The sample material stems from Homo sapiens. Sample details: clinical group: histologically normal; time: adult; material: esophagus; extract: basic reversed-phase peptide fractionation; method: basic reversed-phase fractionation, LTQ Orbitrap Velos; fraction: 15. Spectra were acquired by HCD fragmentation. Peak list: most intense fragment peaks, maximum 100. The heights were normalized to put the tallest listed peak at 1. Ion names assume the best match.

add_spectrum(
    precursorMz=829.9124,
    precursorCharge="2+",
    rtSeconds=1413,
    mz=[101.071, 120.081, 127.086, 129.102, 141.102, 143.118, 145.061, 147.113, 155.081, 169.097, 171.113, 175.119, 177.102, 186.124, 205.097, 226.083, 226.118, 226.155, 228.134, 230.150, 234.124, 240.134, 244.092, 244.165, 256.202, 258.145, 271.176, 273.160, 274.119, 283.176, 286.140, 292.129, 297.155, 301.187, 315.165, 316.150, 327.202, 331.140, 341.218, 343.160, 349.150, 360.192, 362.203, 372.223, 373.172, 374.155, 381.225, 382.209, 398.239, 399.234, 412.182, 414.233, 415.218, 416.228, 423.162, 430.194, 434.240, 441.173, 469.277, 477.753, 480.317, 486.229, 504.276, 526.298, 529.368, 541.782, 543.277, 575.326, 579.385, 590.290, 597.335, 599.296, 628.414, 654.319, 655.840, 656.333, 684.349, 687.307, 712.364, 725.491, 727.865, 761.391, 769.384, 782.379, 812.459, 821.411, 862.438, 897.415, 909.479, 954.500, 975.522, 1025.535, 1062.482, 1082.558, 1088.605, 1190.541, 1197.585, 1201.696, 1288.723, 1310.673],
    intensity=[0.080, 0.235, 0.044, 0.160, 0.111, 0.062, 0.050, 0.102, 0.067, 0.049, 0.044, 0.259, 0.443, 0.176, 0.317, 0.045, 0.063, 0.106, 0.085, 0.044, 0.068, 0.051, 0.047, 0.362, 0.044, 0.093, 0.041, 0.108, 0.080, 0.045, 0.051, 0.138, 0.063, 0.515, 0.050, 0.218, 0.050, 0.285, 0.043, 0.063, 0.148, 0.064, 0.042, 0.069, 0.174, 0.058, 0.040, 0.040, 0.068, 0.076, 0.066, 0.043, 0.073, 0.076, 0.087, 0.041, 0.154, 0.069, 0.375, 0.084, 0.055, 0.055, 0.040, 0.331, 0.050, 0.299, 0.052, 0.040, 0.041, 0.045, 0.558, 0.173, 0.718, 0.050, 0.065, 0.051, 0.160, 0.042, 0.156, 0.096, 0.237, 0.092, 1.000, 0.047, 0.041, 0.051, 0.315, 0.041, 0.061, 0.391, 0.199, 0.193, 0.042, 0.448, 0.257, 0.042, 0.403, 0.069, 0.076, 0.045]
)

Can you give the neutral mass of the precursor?
M = (m/z − 1.00728) × 2 = 1657.810 Da.

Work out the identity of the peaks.
769.384: y9; 301.187: y3; 1082.558: y13; 177.102: a2; 1197.585: y14; 954.500: y11; 526.298: y6; 205.097: b2; 541.782: y13++; 331.140: b4-H2O; 727.865: y17++; 120.081: immonium F; 1025.535: y12; 186.124: y2-H2O; 373.172: internal-SGLD; 599.296: y14++; 684.349: y16++; 349.150: b4; 292.129: b3; 141.102: internal-PA-CO; 226.155: internal-PK; 258.145: internal-SGL; 477.753: y11++; 274.119: b3-H2O; 155.081: internal-GP; 655.840: y15++; 343.160: internal-GLDG; 226.118: internal-AGP; 297.155: internal-AGPA; 143.118: internal-GL-CO; 286.140: internal-GLD; 240.134: internal-SGL-H2O; 145.061: internal-SG; 169.097: internal-PA; 244.092: internal-DGA; 1310.673: y15; 283.176: y3-H2O; 590.290: y14-H2O++; 127.086: internal-GP-CO; 171.113: internal-GL; 687.307: b8-H2O

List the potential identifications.
GFSGLDGAKGDAGPAGPKG
ID confidence: 98%

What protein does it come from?
Collagen alpha-1(I) chain (COL1A1, P02452), residues 269 to 287.